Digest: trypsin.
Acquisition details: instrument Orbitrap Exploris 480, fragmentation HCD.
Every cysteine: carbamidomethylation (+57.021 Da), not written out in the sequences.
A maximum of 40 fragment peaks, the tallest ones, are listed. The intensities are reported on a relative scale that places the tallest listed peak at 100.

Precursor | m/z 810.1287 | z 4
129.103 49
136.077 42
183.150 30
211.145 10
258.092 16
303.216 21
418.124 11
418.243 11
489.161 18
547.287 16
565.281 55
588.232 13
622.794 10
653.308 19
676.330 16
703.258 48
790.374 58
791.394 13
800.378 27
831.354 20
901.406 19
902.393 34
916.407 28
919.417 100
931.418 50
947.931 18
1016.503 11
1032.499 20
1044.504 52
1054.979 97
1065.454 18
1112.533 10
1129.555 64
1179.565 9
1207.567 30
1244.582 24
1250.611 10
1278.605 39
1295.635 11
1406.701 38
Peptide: YARFDFMLYAKPCCAVDPIENEEDRK
Confidence: 0.99
Mods: only the fixed ones | Chemical formula: C142H213N37O44S3 | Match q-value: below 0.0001 | Observed mass: 3236.486 Da | Order not shown by the fragments: Y1-D5, P12-A15, R25-K26
Fragment matches:
| m/z | ion |
|---|---|
| 129.103 | y1-H2O |
| 136.077 | immonium Y |
| 183.150 | internal PI-CO |
| 211.145 | internal PI |
| 258.092 | internal PC |
| 303.216 | y2 |
| 418.124 | internal PCC |
| 418.243 | y3 |
| 489.161 | internal PCCA |
| 547.287 | y4 |
| 565.281 | y9²⁺ |
| 588.232 | internal PCCAV |
| 622.794 | y10²⁺ |
| 653.308 | b5 |
| 676.330 | y5 |
| 703.258 | internal PCCAVD |
| 790.374 | y6 |
| 800.378 | b6 |
| 901.406 | y7-H2O |
| 902.393 | y7-NH3 |
| 916.407 | y15²⁺ |
| 919.417 | y7 |
| 931.418 | b7 |
| 947.931 | b15²⁺ |
| 1016.503 | a8 |
| 1032.499 | y8 |
| 1044.504 | b8 |
| 1054.979 | b17²⁺ |
| 1112.533 | y9-NH3 |
| 1129.555 | y9 |
| 1179.565 | a9 |
| 1207.567 | b9 |
| 1244.582 | y10 |
| 1250.611 | a10 |
| 1278.605 | b10 |
| 1406.701 | b11 |